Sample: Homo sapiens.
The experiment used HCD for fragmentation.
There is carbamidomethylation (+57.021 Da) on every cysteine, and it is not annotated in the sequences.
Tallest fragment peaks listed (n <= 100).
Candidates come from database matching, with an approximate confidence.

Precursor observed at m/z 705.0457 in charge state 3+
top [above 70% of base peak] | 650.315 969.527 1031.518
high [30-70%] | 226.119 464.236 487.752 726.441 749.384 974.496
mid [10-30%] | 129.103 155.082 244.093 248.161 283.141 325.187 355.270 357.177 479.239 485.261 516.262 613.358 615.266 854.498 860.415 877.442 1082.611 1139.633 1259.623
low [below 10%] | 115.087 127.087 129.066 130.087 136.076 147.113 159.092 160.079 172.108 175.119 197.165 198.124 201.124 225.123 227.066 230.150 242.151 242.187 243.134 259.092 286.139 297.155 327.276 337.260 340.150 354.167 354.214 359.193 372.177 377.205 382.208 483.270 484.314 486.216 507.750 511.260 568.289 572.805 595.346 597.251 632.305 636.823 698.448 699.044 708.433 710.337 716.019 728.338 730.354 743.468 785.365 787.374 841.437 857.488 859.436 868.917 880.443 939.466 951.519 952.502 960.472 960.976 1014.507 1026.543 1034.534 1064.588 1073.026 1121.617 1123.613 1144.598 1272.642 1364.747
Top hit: KIIEELQDLGPQVWSETK [secure]
Modified residues: none
Chemical formula: C95H153N23O31
Monoisotopic mass: 2112.1103 Da
Backbone bonds with an ion: 16 of 17
Organism: Homo sapiens
Peaks accounted for:
147.113,y1
248.161,y2
377.205,y3
464.236,y4
650.315,y5
749.384,y6
877.442,y7
974.496,y8
487.752,y8²⁺
1031.518,y9
516.262,y9²⁺
1144.598,y10
572.805,y10²⁺
1259.623,y11
242.187,b2
355.270,b3
484.314,b4
613.358,b5
726.441,b6
854.498,b7
969.527,b8
1082.611,b9
1139.633,b10
1364.747,b12
129.103,y1-H2O
130.087,y1-NH3
230.150,y2-H2O
359.193,y3-H2O
632.305,y5-H2O
859.436,y7-H2O
860.415,y7-NH3
479.239,y8-NH3²⁺
507.750,y9-NH3²⁺
337.260,b3-H2O
595.346,b5-H2O
708.433,b6-H2O
951.519,b8-H2O
952.502,b8-NH3
1121.617,b10-H2O
327.276,a3
698.448,a6
699.044,prec-H2O³⁺
127.087,internal GP-CO
155.082,internal GP
198.124,internal PQ-CO
225.123,internal IE-H2O
226.119,internal PQ
242.151,internal LQ
243.134,internal IE
244.093,internal QD
259.092,internal EE
283.141,internal GPQ
286.139,internal DLG
325.187,internal PQV
354.167,internal IEE-H2O
357.177,internal LQD
372.177,internal IEE
382.208,internal GPQV
485.261,internal IIEE
159.092,imm. W